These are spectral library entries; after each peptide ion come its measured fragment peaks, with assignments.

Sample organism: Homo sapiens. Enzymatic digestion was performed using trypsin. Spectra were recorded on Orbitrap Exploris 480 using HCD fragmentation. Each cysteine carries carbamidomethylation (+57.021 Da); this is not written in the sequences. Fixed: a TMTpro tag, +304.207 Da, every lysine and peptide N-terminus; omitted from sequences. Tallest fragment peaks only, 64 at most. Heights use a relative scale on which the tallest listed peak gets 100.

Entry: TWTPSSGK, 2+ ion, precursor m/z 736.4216
110.07 16
112.09 5
120.08 18
136.08 9
138.05 10
143.08 9
155.08 10
171.08 21
175.12 32
179.17 7
230.17 41
232.18 14
233.18 26
246.16 15
268.13 7
305.21 44 tag ion
323.22 34
347.20 8
362.23 13
378.27 9 a1
388.25 7
388.29 17
406.26 48 b1
420.24 6
433.27 5
451.32 30 y1
508.34 21 y2
522.36 5
548.37 14
564.35 8 a2
592.34 27 b2
595.37 15 y3
618.32 6
619.32 11
623.33 7
649.36 8
665.39 14 a3
675.38 7 b3-H2O
676.38 8
682.40 8 y4
683.41 8
693.39 42 b3
714.91 5
727.92 13
762.45 7
779.46 100 y5
790.43 5
877.47 5 b5
880.50 24 y6
881.51 26 y6 M+1
907.45 5
965.51 5
1066.58 7 y7
1067.58 21
1240.67 5
1243.68 5
1268.68 6
1293.69 6
1294.69 10
1310.71 5
1311.70 46
1312.71 85
1316.72 28
1317.72 38
ID confidence: 99%

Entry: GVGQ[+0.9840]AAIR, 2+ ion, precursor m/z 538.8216
110.07 23
112.09 6 imm. R-NH3
113.07 4
115.09 6
116.07 4
120.08 8
136.08 5
157.13 4
158.09 9 y1-NH3
166.06 8
175.12 61 y1
207.12 6
221.02 6
230.13 5
230.17 12
231.11 5
232.18 4
233.18 5
235.12 20
258.11 5 internal GQ[+0.9840]A
271.18 9 y2-NH3
301.10 5
305.21 12 tag ion
312.03 9
323.22 14
329.15 4 internal GQ[+0.9840]AA
362.24 6 b1
383.07 14
388.29 5
412.70 4
425.21 4
430.28 25 y4
451.32 12
461.21 5
461.30 7 b2
472.59 4
522.36 5
575.33 5
616.34 4 y6
639.85 7
647.37 24 b4
693.45 4
715.41 4 y7
718.40 22 b5
761.45 4 a6
772.43 4
789.44 33 b6
800.40 6
801.40 9
847.47 12
898.48 3
899.48 8
901.48 5
902.49 7
903.49 8
904.49 14
915.50 19
916.50 55
919.51 65
921.52 100
945.50 6
947.51 6
949.51 7
951.52 5
ID confidence: 98%

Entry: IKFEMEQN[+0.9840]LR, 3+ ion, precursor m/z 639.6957
110.07 6
112.09 2 imm. R-NH3
115.09 2
116.07 1
120.08 4 imm. F
136.08 2
156.11 3
158.09 4 y1-NH3
159.09 5
175.12 20 y1
201.12 2
230.17 8
232.18 1
233.18 3
253.17 1
271.18 6 y2-NH3
288.20 100 y2
305.21 8 tag ion
321.21 3
323.22 9
357.22 3
368.19 2
385.22 3 y3-H2O
388.29 3
390.30 4 a1
403.23 4 y3
418.30 7 b1
425.80 2 b2++
451.32 6
499.34 2 b3++
531.29 4 y4
563.86 4 b4++
629.38 2 b5++
693.90 3 b6++
696.48 1
750.40 1 y9++
750.90 2 y9++ M+1
757.93 2 b7++
791.37 3 y6
806.93 1 b8-NH3++
815.44 8 b8++
878.47 2
878.97 5
879.47 7
880.98 6
881.48 9
972.59 1
1067.48 2 y8
1212.59 2
1213.59 2
1319.65 2
1321.64 1
1469.74 3
1470.74 4
1472.75 3
1473.76 4
1474.76 4
1475.76 6
1594.81 2
1596.81 3
1597.80 4
1602.83 3
1606.84 4
1608.84 5
ID confidence: 99%

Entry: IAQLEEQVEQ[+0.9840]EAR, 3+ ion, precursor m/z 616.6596
110.07 10
120.08 28
136.08 10
158.09 11 y1-NH3
159.09 14
175.12 40 y1
183.11 12
197.13 9
200.10 9 internal AQ
200.14 6
213.09 7
215.14 7 internal LE-CO
229.12 7 internal VE
229.13 7 y2-NH3
230.17 10
231.10 6 internal EE-CO
240.10 24 internal EQ-H2O
241.08 24 internal EE-H2O
243.13 16 internal LE
245.17 6
246.16 44 y2
254.19 6
258.11 7 internal EQ
259.09 22 internal EE
277.22 6
305.21 27 tag ion
309.20 15
323.22 30
339.17 6
365.74 11
369.14 7
375.20 17 y3
390.30 21 a1
392.25 10
403.73 7
404.28 12
418.30 89 b1
421.70 8 y7-H2O++
451.32 28
489.33 100 b2
504.24 33 y4
504.33 19
506.36 21
538.35 9
564.40 9
589.39 15 a3
603.38 13
609.39 8
633.28 85 y5
696.42 12
716.46 13
730.48 49 b4
732.35 64 y6
842.40 9 y7-H2O
843.38 20 y7-NH3
847.48 7
859.52 36 b5
860.41 29 y7
971.44 11 y8-H2O
988.56 12 b6
989.45 43 y8
1100.48 7 y9-H2O
1118.50 23 y9
1231.58 7 y10
ID confidence: 99%

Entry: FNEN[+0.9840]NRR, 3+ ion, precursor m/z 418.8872
110.07 7
112.09 11 imm. R-NH3
115.09 3
120.07 4
120.08 31 imm. F
145.08 3
150.10 3
158.09 4 y1-NH3
173.13 5
174.08 3
175.12 43 y1
176.58 3
176.59 4
206.11 3
212.65 3
214.62 11 y3-NH3++
223.13 100 y3++
230.17 3
236.12 10
254.12 5
257.65 5
258.14 4
271.15 5 internal NR
272.13 9 y4-NH3++
280.65 19 y4++
289.16 17
305.21 20 tag ion
314.19 3 y2-NH3
323.22 4
344.68 3
385.23 4
402.19 4 y6++
403.24 3
404.19 3
411.21 4
424.29 6 a1
428.24 20 y3-NH3
445.26 12 y3
451.32 6
452.28 18 b1
500.26 3
525.25 3
538.33 3 a2
539.25 4
541.26 3
541.76 3
542.28 6 y4-H2O
543.26 11 y4-NH3
547.26 4
547.76 8
549.26 4
549.77 5
550.27 7
560.29 6 y4
566.32 10 b2
667.37 3 a3
672.30 5 y5-NH3
695.37 4 b3
713.38 3
743.34 3
769.32 4
786.35 12 y6-NH3
810.39 10 b4
933.42 4
ID confidence: 98%